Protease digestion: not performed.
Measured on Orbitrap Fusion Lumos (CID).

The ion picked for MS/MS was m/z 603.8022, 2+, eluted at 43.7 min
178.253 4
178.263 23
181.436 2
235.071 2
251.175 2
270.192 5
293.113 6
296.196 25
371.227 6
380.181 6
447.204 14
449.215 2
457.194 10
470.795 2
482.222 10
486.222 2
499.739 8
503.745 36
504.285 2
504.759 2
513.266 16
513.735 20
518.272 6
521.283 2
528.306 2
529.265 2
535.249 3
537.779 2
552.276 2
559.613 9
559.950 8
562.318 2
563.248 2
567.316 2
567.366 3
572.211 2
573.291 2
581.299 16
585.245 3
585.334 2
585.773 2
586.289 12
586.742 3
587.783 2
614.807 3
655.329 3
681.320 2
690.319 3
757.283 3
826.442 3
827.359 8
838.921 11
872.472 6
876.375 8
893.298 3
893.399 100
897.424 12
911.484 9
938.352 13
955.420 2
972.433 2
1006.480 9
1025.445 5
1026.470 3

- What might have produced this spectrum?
  VTLPDEKQNY, probability 99%

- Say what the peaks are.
  552.276 y4
681.320 y5
893.399 y7
447.204 y7^2+
1006.480 y8
503.745 y8^2+
655.329 b6
911.484 b8
513.266 b9^2+
535.249 y4-NH3
876.375 y7-NH3
296.196 b3-H2O
504.759 b9-NH3^2+

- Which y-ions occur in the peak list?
  y4, y5, y7 and y8.

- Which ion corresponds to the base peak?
  m/z: 893.399 | Ion: y7 | Description: the last 7 residues (PDEKQNY), charge 1+

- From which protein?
  ATP-dependent RNA helicase DDX1 (DDX1, Q92499), residues 590 to 599.

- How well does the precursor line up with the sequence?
  Error -2.5 ppm vs. calculated m/z 603.8037.